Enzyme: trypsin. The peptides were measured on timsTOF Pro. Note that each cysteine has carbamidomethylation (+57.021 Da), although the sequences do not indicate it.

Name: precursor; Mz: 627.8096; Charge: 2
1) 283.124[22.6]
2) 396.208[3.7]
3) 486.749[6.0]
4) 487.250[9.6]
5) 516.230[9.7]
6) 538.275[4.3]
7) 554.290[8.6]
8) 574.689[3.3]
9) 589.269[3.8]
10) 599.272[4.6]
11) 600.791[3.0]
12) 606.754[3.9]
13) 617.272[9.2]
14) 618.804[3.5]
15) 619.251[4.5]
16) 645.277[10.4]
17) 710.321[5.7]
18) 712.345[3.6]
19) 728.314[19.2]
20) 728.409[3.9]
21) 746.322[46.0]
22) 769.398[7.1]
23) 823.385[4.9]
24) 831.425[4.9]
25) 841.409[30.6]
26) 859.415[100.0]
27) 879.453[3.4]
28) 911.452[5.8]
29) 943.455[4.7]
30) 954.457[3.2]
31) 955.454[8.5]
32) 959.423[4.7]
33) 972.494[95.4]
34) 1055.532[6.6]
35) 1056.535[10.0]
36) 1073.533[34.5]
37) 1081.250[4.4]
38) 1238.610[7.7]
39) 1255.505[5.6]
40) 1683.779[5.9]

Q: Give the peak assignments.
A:
y2: 283.124
y3: 396.208
b5: 516.230
b6: 645.277
b7: 746.322
b8: 859.415
b9: 972.494
b9 2+: 486.749
b10: 1073.533
b7-H2O: 728.314
b9-NH3: 955.454
b10-H2O: 1055.532
precursor-H2O 2+: 618.804

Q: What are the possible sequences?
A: NKDGTETIITY
How sure: high, 99%

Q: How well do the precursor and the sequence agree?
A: That is an error of -7.4 ppm, since the calculated m/z is 627.8142.

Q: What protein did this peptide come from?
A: Eukaryotic translation initiation factor 3 subunit G (TIF35, A0A9W4UKA0), residues 27 to 37.